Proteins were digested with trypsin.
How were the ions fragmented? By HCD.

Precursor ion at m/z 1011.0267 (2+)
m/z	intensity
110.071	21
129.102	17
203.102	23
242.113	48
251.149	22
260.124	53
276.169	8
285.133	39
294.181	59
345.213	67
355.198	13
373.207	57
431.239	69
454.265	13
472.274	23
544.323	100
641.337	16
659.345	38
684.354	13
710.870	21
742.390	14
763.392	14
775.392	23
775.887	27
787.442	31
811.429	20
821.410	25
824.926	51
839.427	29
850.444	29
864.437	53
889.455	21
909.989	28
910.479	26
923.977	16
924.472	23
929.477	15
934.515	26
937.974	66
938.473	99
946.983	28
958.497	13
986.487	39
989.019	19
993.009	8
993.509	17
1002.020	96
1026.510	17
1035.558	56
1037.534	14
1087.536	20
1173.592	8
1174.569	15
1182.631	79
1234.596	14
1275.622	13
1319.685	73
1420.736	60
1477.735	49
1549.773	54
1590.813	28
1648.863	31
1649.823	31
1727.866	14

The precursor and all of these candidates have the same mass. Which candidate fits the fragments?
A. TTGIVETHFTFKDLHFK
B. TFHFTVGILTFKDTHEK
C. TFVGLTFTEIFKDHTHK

Answer: A (TTGIVETHFTFKDLHFK).

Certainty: 99%
Peaks accounted for:
y2 294.181
y3 431.239
y4 544.323
y5 659.345
y6 787.442
y7 934.515
y8 1035.558
y9 1182.631
y10 1319.685
y11 1420.736
y11^2 710.870
y12 1549.773
y12^2 775.392
y13 1648.863
y13^2 824.926
y15^2 909.989
b2 203.102
b3 260.124
b4 373.207
b5 472.274
b8 839.427
b9 986.487
b10 1087.536
b11 1234.596
b13 1477.735
b14 1590.813
b15 1727.866
b15^2 864.437
b16^2 937.974
y1-H2O 129.102
y2-H2O 276.169
y5-H2O 641.337
b3-H2O 242.113
b4-H2O 355.198
b5-H2O 454.265
b7-H2O 684.354
b8-H2O 821.410
a4 345.213
a8 811.429
a9 958.497
prec-H2O^2 1002.020
LH internal 251.149
HF internal 285.133
Imm-H 110.071
y12^2 isotope 775.887
b16^2 isotope 938.473